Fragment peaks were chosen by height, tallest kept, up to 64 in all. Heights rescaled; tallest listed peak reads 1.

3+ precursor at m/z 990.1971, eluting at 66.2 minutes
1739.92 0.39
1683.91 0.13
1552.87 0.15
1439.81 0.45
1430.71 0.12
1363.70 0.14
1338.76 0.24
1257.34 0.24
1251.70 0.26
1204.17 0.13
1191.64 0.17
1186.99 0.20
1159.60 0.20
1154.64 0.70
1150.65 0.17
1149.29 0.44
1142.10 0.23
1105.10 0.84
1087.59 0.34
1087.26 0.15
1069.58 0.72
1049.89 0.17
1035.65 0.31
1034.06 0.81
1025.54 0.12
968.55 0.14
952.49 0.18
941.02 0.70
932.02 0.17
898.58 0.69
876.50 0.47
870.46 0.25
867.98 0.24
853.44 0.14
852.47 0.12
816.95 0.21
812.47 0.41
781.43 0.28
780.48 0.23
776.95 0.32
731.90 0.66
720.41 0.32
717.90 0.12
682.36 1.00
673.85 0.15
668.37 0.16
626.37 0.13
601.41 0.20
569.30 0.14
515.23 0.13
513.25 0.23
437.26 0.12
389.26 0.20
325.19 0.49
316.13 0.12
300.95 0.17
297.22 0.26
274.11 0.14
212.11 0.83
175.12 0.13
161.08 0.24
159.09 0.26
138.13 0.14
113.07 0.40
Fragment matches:
274.11: b(3)
437.26: y(4)-NH3
569.30: b(6)-H2O
626.37: y(6)
668.37: b(7)-H2O
870.46: y(17)(2+)
1142.10: y(23)(2+)
1159.60: y(11)
1191.64: y(24)(2+)
1430.71: y(14)
1439.81: b(15)
1739.92: y(17)
Likeliest peptide: GESITVVGSSALQPLVEAAGEEFATAHLGK - low, 60%

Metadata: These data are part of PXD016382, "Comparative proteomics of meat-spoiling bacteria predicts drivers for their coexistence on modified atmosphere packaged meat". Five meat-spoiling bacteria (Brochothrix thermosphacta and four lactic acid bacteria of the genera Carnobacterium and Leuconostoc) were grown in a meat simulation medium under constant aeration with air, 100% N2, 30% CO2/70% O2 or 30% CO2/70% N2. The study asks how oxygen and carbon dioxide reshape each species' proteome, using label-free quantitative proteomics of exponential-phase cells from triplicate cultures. Sample conditions: material: bacterial cells; medium: meat simulation medium; time: exponential growth phase. The proteins underwent trypsin digestion. MS2 spectra: HCD, acquired on Q Exactive HF-X.